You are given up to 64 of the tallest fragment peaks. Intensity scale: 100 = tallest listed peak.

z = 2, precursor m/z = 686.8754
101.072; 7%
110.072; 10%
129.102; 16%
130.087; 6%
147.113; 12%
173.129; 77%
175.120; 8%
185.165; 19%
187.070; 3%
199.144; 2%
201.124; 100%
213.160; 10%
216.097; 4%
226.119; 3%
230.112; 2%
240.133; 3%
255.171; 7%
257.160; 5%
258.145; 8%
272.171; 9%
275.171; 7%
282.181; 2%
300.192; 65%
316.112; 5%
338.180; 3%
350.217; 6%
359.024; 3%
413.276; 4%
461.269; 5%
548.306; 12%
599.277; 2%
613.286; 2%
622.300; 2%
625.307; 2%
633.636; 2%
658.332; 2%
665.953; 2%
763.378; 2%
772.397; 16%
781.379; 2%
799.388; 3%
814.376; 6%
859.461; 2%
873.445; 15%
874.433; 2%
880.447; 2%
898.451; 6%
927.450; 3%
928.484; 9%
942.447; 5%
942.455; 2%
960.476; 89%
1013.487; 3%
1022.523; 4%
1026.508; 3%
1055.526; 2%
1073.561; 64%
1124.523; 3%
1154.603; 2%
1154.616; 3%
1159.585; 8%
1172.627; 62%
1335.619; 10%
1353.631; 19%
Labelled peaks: y1 at 147.113; y2 at 275.171; y4 at 461.269; y5 at 548.306; y7 at 772.397; y8 at 873.445; y9 at 960.476; y10 at 1073.561; y11 at 1172.627; b2 at 201.124; b3 at 300.192; b4 at 413.276; y1-18 at 129.102; y1-17 at 130.087; y2-18 at 257.160; y2-17 at 258.145; y11-18 at 1154.616; b3-18 at 282.181; a2 at 173.129; int. VI-28 at 185.165; int. VV at 199.144; int. VI at 213.160; Q immonium at 101.072; H immonium at 110.072
Peptide matches: {"TVVISTSHSSVQK": "99%"}
Formula: C58H101N17O21
Monoisotopic mass: 1371.7358 Da
Explained intensity: 79%
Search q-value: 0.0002

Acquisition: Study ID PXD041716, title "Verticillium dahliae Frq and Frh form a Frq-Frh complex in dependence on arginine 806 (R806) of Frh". Organism: Verticillium dahliae JR2. Sample conditions: strain: JR2; material: mycelium; medium: simulated xylem medium; time: 2 days; extract: GFP pull-down eluate. Protein digestion was performed with trypsin. The mass spectrometer used for acquisition was Q Exactive HF. Fragments with a clear isotope pattern were recalculated as singly charged ions.